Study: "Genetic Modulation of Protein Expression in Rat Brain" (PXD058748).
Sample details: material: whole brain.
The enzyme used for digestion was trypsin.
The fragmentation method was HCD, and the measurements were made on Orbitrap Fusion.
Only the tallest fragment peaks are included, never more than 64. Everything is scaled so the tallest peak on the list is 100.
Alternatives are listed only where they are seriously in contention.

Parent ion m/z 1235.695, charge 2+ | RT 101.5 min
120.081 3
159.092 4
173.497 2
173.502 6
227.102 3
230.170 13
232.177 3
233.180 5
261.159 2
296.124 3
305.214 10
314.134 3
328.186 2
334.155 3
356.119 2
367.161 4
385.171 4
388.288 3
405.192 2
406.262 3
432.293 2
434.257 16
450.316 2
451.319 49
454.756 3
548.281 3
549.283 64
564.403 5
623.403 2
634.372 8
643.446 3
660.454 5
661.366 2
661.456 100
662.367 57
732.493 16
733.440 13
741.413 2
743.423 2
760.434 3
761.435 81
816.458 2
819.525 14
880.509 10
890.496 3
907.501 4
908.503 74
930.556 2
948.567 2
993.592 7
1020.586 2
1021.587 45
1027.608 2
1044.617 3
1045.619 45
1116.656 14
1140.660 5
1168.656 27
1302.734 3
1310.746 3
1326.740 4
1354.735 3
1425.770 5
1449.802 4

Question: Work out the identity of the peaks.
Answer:
451.319: y1
564.403: y2
661.456: y3
732.493: y4
819.525: y5
948.567: y6
1045.619: y7
1116.656: y8
1302.734: y9
1449.802: y10
434.257: b1
549.283: b2
662.367: b3
761.435: b4
908.503: b5
1021.587: b6
1168.656: b7
1354.735: b8
1425.770: b9
643.446: y3-H2O
930.556: y6-H2O
1027.608: y7-H2O
743.423: b4-H2O
890.496: b5-H2O
406.262: a1
634.372: a3
733.440: a4
880.509: a5
993.592: a6
1140.660: a7
1326.740: a8
227.102: int(PE)
261.159: int(FI)
296.124: int(PES-H2O)
314.134: int(PES)
328.186: int(DLV)
334.155: int(FW)
385.171: int(APES)
405.192: int(FWA)
120.081: imm(F)
159.092: imm(W)
305.214: intact tag

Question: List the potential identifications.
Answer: (+304.21)-EDLVFIFWAPESAPLK(+304.21) (0.99)

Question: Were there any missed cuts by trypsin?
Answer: There are none.

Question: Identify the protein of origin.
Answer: Cofilin-1 (Cfl1, P45592), residues 97 to 112 (shared; other genes: 2).

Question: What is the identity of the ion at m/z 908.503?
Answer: The ion b5 gives the peak at m/z 908.503; it corresponds to the first 5 residues (EDLVF), charge 1+.